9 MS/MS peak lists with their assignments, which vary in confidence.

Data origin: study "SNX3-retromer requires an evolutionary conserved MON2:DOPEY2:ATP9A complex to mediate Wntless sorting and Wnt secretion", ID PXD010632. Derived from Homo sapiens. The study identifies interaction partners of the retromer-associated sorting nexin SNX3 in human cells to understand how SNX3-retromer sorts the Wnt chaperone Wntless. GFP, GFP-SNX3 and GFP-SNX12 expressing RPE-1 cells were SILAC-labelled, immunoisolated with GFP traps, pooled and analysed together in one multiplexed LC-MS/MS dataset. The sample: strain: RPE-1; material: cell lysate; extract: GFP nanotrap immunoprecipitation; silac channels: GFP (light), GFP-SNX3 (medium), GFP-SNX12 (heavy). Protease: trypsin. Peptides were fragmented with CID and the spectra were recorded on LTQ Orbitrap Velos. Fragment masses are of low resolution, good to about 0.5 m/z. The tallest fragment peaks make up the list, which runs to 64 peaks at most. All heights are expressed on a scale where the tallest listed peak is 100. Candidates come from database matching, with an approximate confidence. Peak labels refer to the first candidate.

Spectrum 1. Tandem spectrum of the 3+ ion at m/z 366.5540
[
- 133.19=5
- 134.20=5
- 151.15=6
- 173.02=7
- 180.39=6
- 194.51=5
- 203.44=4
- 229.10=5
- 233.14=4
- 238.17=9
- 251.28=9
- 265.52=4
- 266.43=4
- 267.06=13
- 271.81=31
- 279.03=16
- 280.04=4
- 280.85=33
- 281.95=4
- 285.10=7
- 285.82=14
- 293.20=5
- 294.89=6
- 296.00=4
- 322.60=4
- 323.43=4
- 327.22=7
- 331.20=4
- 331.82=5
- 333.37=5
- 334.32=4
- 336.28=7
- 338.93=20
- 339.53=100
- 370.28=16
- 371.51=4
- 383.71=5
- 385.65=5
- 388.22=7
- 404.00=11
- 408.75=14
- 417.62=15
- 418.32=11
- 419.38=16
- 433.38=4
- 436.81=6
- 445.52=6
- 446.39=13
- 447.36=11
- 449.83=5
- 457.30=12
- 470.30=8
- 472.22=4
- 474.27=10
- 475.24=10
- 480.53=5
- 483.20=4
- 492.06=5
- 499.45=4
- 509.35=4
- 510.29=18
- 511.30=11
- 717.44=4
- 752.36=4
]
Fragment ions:
151.15 → y1 +K(+4)
510.29 → y4 +M(ox)VL
251.28 → b2 +HL
388.22 → b3 +H
238.17 → b4 2+ +S
417.62 → b7 2+ +IM(ox)V
279.03 → b7 3+
474.27 → b8 2+ +L
233.14 → b2-H2O
370.28 → b3-H2O
457.30 → b4-H2O
285.82 → b5-H2O 2+
408.75 → b7-H2O 2+
Best hit: HLHSIM(ox)VLK(+4) [99%]

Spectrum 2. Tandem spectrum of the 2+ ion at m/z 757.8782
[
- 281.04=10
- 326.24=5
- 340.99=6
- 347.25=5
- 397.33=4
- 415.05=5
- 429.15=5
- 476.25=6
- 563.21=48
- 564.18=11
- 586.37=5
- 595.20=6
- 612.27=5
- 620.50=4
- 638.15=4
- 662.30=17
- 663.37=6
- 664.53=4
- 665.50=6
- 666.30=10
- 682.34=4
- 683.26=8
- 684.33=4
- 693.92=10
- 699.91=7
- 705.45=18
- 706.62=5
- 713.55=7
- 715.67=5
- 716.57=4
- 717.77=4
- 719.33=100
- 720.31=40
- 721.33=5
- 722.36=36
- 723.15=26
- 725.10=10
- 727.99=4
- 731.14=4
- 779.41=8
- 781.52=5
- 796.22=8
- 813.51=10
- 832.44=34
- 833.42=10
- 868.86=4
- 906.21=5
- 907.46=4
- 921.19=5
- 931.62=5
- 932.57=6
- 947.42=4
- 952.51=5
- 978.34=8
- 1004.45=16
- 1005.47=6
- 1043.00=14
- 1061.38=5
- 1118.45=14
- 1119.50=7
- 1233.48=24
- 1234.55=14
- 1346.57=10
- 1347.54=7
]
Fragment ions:
347.25 → y3 +ATR
476.25 → y4 +E
563.21 → y5 +S
662.30 → y6 +V
719.33 → y7 +G
832.44 → y8 +I
1004.45 → y9 +D(cam)
1118.45 → y10 +N
1233.48 → y11 +D
1346.57 → y12 +L
722.36 → y13 2+ +P
683.26 → b6
796.22 → b7 +I
952.51 → b9 +GV
666.30 → b6-NH3
779.41 → b7-NH3
564.18 → y5 13C
663.37 → y6 13C
684.33 → b6 13C
720.31 → y7 13C
833.42 → y8 13C
1005.47 → y9 13C
1119.50 → y10 13C
1234.55 → y11 13C
1347.54 → y12 13C
Best hit: APLDND(cam)IGVSEATR [70%] / APLD(cam)NDIGVSEATR [5%]
The fragments leave the site open.

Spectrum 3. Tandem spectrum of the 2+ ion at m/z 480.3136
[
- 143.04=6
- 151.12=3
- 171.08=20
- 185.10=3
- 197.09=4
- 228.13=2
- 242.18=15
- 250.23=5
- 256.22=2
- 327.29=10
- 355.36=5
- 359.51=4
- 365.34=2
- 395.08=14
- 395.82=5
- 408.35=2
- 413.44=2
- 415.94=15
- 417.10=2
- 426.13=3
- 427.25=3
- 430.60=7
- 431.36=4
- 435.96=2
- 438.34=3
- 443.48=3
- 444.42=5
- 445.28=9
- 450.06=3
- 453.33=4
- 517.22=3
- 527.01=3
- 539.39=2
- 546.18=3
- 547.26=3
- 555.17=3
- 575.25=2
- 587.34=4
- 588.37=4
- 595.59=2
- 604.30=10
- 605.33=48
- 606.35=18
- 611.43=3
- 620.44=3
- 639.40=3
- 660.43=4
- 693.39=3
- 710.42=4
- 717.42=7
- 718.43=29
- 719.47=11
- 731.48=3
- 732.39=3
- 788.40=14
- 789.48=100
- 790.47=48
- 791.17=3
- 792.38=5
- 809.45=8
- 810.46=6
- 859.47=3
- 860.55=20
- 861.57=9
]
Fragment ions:
151.12 → y1 +K(+4)
250.23 → y2 +V
605.33 → y5 +QNL
718.43 → y6 +L
789.48 → y7 +A
860.55 → y8 +A
171.08 → b2 +VA
242.18 → b3 +A
355.36 → b4 +L
710.42 → b7 +QNL
809.45 → b8 +V
587.34 → y5-H2O
693.39 → b7-NH3
792.38 → b8-NH3
143.04 → a2
606.35 → y5 13C
719.47 → y6 13C
790.47 → y7 13C
861.57 → y8 13C
Best hit: VAALQNLVK(+4) [99%]

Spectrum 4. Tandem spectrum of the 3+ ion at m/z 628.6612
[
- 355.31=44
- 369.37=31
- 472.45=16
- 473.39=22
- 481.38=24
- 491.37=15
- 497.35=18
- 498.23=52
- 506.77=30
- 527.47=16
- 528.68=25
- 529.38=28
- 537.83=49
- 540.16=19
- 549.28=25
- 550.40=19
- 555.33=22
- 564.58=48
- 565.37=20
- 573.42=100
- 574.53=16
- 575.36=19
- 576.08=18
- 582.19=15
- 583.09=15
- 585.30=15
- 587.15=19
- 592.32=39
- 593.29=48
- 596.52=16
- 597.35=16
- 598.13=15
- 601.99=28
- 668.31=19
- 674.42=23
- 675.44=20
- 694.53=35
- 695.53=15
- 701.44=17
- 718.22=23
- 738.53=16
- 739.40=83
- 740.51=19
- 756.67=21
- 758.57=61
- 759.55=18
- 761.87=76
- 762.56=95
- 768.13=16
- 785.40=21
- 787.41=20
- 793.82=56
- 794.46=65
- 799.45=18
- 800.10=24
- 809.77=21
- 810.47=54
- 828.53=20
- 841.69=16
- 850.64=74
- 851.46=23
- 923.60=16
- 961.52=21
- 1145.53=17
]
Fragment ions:
369.37 → y3 +AIR(+10)
498.23 → y4 +E
739.40 → y6 +LQ
810.47 → y7 +A
923.60 → y8 +L
961.52 → b8
481.38 → b8 2+
537.83 → b9 2+ +L
1145.53 → b10 +A
573.42 → b10 2+
758.57 → b13 2+ +LQE
793.82 → b14 2+ +A
850.64 → b15 2+ +I
740.51 → y6 13C
Best hit: FGHYQQAELALQEAIR(+10) [90%]

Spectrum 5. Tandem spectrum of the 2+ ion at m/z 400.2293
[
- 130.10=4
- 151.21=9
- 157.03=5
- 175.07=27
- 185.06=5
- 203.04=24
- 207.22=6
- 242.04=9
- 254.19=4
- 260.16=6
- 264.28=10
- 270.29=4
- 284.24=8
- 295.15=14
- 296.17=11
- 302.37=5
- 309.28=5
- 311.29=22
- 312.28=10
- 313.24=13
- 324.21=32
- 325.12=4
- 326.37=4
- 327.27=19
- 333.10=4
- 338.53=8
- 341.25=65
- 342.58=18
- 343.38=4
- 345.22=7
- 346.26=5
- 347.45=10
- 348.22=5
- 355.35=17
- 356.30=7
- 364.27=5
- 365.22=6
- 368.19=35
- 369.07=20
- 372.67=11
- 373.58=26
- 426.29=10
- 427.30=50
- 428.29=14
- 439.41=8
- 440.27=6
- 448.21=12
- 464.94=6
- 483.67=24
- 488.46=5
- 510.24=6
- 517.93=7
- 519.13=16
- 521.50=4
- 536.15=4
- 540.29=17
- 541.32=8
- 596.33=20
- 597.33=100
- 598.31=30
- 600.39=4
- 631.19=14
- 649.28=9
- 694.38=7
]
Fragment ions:
151.21 → y1 +K(+4)
264.28 → y2 +L
427.30 → y3 +Y
540.29 → y4 +L
597.33 → y5 +G
203.04 → b2 +DS
260.16 → b3 +G
536.15 → b5 +LY
649.28 → b6 +L
185.06 → b2-H2O
242.04 → b3-H2O
631.19 → b6-H2O
175.07 → a2
428.29 → y3 13C
541.32 → y4 13C
598.31 → y5 13C
Best hit: DSGLYLK(+4) [99%]

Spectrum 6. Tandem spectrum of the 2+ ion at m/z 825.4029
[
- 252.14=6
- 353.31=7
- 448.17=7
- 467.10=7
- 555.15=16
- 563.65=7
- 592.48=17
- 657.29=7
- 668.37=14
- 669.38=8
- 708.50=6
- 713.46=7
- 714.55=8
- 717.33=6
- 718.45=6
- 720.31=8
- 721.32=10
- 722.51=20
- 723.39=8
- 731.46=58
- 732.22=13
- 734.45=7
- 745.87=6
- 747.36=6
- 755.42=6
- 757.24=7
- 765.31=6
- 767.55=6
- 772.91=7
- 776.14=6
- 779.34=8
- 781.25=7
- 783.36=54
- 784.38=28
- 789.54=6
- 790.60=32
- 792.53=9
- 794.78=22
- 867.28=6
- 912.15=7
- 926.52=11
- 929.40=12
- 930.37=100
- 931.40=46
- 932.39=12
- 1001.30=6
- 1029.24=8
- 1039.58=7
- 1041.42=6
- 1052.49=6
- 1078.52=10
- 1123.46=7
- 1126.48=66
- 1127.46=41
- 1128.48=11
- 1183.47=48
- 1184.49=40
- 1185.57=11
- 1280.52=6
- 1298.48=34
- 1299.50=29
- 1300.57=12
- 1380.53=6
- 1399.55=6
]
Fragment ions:
252.14 → y2 +PK(+8)
555.15 → y5 +TTT
668.37 → y6 +L
783.36 → y7 +D
930.37 → y8 +F
1126.48 → y10 +PV
563.65 → y10 2+
1183.47 → y11 +G
592.48 → y11 2+
1298.48 → y12 +D
731.46 → y13 2+ +Y
467.10 → b4
720.31 → b7 +GPV
867.28 → b8 +F
765.31 → y7-H2O
1280.52 → y12-H2O
1380.53 → b13-H2O
784.38 → y7 13C
931.40 → y8 13C
1127.46 → y10 13C
1184.49 → y11 13C
1299.50 → y12 13C
Best hit: GMYDGPVFDLTTTPK(+8) [99%]

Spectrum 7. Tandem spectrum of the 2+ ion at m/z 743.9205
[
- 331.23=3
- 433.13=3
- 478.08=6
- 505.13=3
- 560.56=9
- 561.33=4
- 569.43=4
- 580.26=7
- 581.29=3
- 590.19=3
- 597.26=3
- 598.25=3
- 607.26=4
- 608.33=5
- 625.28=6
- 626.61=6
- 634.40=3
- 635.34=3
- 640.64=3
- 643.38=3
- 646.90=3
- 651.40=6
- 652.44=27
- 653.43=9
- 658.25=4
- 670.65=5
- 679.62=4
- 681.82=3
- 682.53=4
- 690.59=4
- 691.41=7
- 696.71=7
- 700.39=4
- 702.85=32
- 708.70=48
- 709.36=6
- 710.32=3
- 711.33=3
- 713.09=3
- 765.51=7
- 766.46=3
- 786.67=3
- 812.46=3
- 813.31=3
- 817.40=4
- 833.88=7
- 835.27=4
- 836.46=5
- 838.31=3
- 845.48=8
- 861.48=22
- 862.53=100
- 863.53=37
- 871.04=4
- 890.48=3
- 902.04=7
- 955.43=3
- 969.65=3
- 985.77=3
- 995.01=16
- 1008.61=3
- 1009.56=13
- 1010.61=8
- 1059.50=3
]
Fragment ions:
652.44 → y5
765.51 → y6 +L
862.53 → y7 +P
1009.56 → y8 +F
478.08 → b4
625.28 → b5 +F
634.40 → y5-H2O
635.34 → y5-NH3
845.48 → y7-NH3
560.56 → y9-H2O 2+
607.26 → b5-H2O
817.40 → b7-H2O
597.26 → a5
653.43 → y5 13C
766.46 → y6 13C
863.53 → y7 13C
1010.61 → y8 13C
Best hit: FSDQFPLPLK(+4)ER(+6) [99%]

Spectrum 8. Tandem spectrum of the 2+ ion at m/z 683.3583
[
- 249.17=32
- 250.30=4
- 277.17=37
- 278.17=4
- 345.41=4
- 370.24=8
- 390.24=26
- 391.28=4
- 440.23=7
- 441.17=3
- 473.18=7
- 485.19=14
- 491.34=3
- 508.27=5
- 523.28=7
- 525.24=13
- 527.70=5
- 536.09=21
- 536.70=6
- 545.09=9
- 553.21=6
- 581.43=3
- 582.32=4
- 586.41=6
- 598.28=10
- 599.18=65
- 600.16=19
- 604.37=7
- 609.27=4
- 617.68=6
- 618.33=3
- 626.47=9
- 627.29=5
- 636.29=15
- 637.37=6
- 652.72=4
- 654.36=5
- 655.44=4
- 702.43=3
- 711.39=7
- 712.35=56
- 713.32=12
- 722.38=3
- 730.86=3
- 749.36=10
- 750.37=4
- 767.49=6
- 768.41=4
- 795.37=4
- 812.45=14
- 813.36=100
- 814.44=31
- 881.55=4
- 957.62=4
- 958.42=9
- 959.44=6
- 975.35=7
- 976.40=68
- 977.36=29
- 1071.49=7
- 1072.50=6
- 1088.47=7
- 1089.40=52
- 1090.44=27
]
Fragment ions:
370.24 → y3 +NAR(+10)
485.19 → y4 +D
599.18 → y5 +N
712.35 → y6 +L
813.36 → y7 +T
976.40 → y8 +Y
1089.40 → y9 +L
277.17 → b2 +IY
390.24 → b3 +L
553.21 → b4 +Y
654.36 → b5 +T
767.49 → b6 +L
881.55 → b7 +N
795.37 → y7-H2O
958.42 → y8-H2O
1071.49 → y9-H2O
636.29 → b5-H2O
749.36 → b6-H2O
249.17 → a2
525.24 → a4
391.28 → b3 13C
600.16 → y5 13C
637.37 → b5-H2O 13C
713.32 → y6 13C
750.37 → b6-H2O 13C
814.44 → y7 13C
977.36 → y8 13C
1090.44 → y9 13C
Best hit: IYLYTLNDNAR(+10) [99%]

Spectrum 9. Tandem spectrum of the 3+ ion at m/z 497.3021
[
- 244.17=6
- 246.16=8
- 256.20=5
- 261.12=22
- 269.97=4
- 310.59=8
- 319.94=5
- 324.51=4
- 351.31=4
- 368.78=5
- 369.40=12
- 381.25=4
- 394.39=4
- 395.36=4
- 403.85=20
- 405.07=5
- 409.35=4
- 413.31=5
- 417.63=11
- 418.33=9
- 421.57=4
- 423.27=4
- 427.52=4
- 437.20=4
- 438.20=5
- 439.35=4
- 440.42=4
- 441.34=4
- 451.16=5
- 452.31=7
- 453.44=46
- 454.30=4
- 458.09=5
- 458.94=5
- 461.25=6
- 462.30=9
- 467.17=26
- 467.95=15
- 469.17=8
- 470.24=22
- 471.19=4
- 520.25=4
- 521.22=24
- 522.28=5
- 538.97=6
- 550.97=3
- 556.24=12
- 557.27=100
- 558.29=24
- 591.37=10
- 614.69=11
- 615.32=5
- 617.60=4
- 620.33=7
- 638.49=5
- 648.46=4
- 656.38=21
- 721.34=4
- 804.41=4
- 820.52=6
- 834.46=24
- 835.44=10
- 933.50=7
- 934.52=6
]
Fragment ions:
256.20 → y2 +AR(+10)
470.24 → y4 +TL
557.27 → y5 +S
656.38 → y6 +V
591.37 → b5
648.46 → b6 +G
834.46 → b7 +W
417.63 → b7 2+
933.50 → b8 +V
467.17 → b8 2+
461.25 → b4-NH3
471.19 → y4 13C
558.29 → y5 13C
835.44 → b7 13C
Best hit: VK(+8)ELLGWVSTLAR(+10) [99%]